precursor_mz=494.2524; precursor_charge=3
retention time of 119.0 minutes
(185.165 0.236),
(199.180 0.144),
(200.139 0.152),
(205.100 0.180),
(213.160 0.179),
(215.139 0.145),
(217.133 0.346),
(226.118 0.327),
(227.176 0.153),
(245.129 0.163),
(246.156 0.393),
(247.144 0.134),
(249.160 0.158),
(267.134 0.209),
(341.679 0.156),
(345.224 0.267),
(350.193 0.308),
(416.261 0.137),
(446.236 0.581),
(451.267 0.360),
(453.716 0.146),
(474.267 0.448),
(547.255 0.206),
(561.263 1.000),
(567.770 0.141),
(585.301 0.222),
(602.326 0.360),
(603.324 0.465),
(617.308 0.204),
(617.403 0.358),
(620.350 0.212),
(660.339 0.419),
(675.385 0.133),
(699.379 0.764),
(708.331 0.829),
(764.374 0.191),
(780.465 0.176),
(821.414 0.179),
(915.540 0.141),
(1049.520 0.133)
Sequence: MTAKDILFDAEAR
Match probability: 99%
Molecular formula: C64H105N17O21S
Mass error: -2.6 ppm
Backbone bonds with an ion: 7 of 12
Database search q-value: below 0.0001
Protein: Chaperonin GroEL (groEL, Q8KF02)
Species: Chlorobaculum tepidum
Neutral mass: 1479.735 Da
Stretches of unproven order: M1-K4, A10-E11, A12-R13
Ion assignments: 205.100 -> a2; 246.156 -> y2; 446.236 -> y4; 547.255 -> b5; 561.263 -> y5; 660.339 -> b6; 708.331 -> y6; 821.414 -> y7; 1049.520 -> y9

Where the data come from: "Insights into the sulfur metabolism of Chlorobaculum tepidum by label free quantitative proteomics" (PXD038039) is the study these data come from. The sample material stems from Chlorobaculum tepidum TLS. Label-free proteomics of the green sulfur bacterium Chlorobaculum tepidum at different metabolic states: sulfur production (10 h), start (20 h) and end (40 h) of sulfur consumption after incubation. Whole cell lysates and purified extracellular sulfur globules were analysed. Sample conditions: material: whole cell lysate; time: 40 hours post incubation. Cleaved with trypsin. Precursors were fragmented using HCD.